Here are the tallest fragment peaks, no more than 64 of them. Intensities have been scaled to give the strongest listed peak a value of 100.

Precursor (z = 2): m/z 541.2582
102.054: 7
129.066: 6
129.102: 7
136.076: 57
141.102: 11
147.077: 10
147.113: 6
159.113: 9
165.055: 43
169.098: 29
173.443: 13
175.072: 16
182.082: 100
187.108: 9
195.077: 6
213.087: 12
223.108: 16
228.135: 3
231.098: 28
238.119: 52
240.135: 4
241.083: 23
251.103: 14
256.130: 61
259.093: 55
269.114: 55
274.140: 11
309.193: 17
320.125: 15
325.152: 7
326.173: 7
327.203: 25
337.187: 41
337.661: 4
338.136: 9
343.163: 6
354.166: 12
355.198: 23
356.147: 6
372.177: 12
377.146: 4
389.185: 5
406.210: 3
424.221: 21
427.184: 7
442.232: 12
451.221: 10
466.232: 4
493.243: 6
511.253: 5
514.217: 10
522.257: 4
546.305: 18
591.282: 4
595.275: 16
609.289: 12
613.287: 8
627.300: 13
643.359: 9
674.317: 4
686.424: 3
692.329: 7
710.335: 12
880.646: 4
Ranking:
1. EEIPASVSSY (very strong, 99%)
Modified residues: none
Molecular formula: C47H72N10O19
Share of listed intensity explained: 67%
Backbone bonds with an ion: 7 of 9
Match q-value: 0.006
Precursor neutral mass: 1080.502 Da
Residues whose order the peaks leave open: A5-S6
Annotated peaks: {"102.054": "a(1)", "136.076": "imm(Y)", "141.102": "internal-PA-CO", "147.077": "internal-SS-CO", "159.113": "internal-SV-CO", "169.098": "internal-PA", "175.072": "internal-SS", "182.082": "y(1)", "187.108": "internal-SV", "231.098": "a(2)", "238.119": "internal-PAS-H2O", "241.083": "b(2)-H2O", "251.103": "y(2)-H2O", "256.130": "internal-PAS", "259.093": "b(2)", "269.114": "y(2)", "274.140": "internal-SVS", "338.136": "y(3)-H2O", "354.166": "b(3)-H2O", "355.198": "internal-PASV", "356.147": "y(3)", "372.177": "b(3)", "442.232": "internal-PASVS", "451.221": "b(4)-H2O", "522.257": "b(5)-H2O", "595.275": "y(6)-H2O", "609.289": "b(6)-H2O", "613.287": "y(6)", "627.300": "b(6)", "692.329": "y(7)-H2O", "710.335": "y(7)"}

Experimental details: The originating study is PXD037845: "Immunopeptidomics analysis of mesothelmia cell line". Sample species: Homo sapiens. The workflow contained no protease digestion step. Instrument for these spectra: Orbitrap Fusion.